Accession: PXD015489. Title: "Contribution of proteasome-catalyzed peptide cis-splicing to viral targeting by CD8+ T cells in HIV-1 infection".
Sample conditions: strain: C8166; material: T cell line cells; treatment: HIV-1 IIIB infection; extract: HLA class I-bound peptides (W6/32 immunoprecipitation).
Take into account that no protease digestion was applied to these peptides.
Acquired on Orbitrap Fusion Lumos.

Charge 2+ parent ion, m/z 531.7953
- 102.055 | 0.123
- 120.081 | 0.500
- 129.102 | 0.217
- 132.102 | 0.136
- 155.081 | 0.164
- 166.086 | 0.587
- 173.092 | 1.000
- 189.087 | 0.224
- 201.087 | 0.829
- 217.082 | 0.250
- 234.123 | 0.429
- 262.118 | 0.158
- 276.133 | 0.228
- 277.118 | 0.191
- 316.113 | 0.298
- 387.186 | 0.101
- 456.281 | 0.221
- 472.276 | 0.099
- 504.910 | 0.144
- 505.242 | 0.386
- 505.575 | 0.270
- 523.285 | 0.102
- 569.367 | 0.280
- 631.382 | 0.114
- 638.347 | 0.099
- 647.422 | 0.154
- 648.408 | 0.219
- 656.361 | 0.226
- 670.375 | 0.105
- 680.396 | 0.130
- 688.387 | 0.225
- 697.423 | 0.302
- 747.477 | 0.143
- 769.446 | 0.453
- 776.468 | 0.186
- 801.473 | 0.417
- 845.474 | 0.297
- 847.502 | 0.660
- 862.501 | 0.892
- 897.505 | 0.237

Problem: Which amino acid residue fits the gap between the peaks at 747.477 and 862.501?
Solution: gap=115.024; residue=aspartate (D); residue mass=115.027

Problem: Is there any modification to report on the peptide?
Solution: None.

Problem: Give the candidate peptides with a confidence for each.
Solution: AEDVKLLQF
Certainty: very high

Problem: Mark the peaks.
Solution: 102.06 Imm-E; 120.08 Imm-F; 166.09 y1; 173.09 a2; 201.09 b2; 276.13 y2-18; 277.12 y2-17; 316.11 b3; 456.28 internal DVKL; 523.29 parent-17^2+; 631.38 y5-17; 638.35 b6-18; 648.41 y5; 656.36 b6; 747.48 y6; 769.45 b7; 845.47 y7-17; 862.50 y7; 897.51 b8

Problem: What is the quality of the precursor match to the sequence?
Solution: Referenced to the computed m/z of 531.7951, the error is +0.3 ppm.

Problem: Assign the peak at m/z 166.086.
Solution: You are looking at y1 at m/z 166.086, which corresponds to the last residue (F), charge 1+.